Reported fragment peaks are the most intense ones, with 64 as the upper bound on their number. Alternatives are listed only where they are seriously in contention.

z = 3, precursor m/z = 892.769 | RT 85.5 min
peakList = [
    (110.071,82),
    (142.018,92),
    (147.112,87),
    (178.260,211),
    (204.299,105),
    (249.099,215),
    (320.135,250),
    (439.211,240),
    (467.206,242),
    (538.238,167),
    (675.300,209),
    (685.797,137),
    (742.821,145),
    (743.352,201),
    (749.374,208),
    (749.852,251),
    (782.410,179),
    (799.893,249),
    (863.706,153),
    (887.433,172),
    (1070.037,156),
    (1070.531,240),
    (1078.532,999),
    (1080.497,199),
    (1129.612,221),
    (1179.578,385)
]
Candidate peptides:
1. [-17.0265]-QHAFAHIESHLDKTPSEYIQWR	fairly high, 90%
PTMs: cyclisation to pyroglutamate on the N-terminus; Elemental formula: C122H174N34O35; Monoisotopic mass: 2675.2881 Da; Cleavages seen: 7 of 21; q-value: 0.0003; Measured neutral mass: 2675.285 Da; Order not shown by the fragments: Q1-H2, I7-K13, P15-R22
Peak labels:
| m/z | ion |
|---|---|
| 110.071 | imm(H) |
| 249.099 | b2 |
| 320.135 | b3 |
| 439.211 | y6-NH3 2+ |
| 467.206 | b4 |
| 538.238 | b5 |
| 675.300 | b6 |
| 749.374 | b13 2+ |
| 799.893 | b14 2+ |
| 1070.037 | y17 2+ |
| 1070.531 | y17 2+ 13C |
| 1078.532 | y8 |
| 1179.578 | y9 |

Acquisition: Recorded for this sample: organism: Saccharomyces cerevisiae. Digestion of the proteins employed trypsin. MS/MS fragmentation: HCD.